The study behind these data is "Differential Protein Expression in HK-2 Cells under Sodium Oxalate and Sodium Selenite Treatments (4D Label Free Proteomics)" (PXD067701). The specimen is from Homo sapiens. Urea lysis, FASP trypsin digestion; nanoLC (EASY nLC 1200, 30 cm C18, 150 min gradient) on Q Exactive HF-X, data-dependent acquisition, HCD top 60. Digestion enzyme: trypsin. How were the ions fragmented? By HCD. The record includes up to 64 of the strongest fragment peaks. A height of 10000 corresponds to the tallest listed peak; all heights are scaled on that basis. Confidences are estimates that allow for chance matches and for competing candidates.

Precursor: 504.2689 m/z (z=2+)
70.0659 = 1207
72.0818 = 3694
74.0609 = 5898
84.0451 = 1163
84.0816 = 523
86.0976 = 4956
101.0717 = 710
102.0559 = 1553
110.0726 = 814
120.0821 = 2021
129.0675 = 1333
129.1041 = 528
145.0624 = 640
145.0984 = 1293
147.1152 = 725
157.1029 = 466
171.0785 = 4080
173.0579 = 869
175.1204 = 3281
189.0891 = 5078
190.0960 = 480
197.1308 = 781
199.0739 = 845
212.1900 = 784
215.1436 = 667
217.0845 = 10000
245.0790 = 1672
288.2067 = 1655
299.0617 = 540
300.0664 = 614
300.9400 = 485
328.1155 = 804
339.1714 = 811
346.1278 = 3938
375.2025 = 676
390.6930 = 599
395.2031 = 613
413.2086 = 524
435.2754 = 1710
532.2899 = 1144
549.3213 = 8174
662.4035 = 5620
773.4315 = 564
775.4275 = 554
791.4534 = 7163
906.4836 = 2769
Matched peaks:
a1 74.0609
E-H2O immonium 84.0451
L/I immonium 86.0976
E immonium 102.0559
F immonium 120.0821
y1 175.1204
a2 189.0891
b2-H2O 199.0739
b2 217.0845
int DE 245.0790
y2 288.2067
b3-H2O 328.1155
b3 346.1278
y3 435.2754
y4-NH3 532.2899
y4 549.3213
y5 662.4035
y6-H2O 773.4315
y6 791.4534
y7 906.4836
Proposed sequence: TDEINFLR
Match probability: 0.99
Modifications: none; Elemental formula: C44H70N12O15; Monoisotopic mass: 1006.5084 Da; Matched intensity: 74%; Observed mass: 1006.523 Da; Peptide ends: one end was not made by the enzyme; Order taken from the database: none